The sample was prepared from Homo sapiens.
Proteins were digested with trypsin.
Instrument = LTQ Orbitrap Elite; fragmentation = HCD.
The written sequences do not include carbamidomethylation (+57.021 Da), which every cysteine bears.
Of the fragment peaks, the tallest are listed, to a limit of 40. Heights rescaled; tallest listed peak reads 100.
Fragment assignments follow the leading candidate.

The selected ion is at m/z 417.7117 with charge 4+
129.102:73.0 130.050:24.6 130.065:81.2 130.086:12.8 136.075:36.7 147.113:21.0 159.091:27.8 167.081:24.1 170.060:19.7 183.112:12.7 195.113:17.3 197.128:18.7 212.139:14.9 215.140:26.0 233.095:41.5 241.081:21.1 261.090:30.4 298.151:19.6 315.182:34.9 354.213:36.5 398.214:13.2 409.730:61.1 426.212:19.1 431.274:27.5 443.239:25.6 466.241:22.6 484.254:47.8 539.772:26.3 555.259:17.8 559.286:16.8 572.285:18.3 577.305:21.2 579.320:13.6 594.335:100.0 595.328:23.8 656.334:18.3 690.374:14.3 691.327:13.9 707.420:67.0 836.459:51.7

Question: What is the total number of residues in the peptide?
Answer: Residue count: 12.

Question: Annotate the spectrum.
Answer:
y1 +K	147.113
y3 +RQ	431.274
y4 +Y	594.335
y5 +L	707.420
y5²⁺	354.213
y6 +E	836.459
y7²⁺ +M	484.254
b2 +KW	315.182
b3 +Q	443.239
b4 +E	572.285
y1-H2O	129.102
y1-NH3	130.086
y4-NH3	577.305
y6-H2O²⁺	409.730
y8-H2O²⁺	539.772
b2-NH3	298.151
b3-NH3	426.212
b4-NH3	555.259
int EM-CO	233.095
int EM	261.090
immonium Y	136.075
immonium W	159.091

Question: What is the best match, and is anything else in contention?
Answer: KWQEEMELYRQK
P(correct): 0.99

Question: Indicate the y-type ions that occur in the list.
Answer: y1, y3, y4, y5, y6 and y7.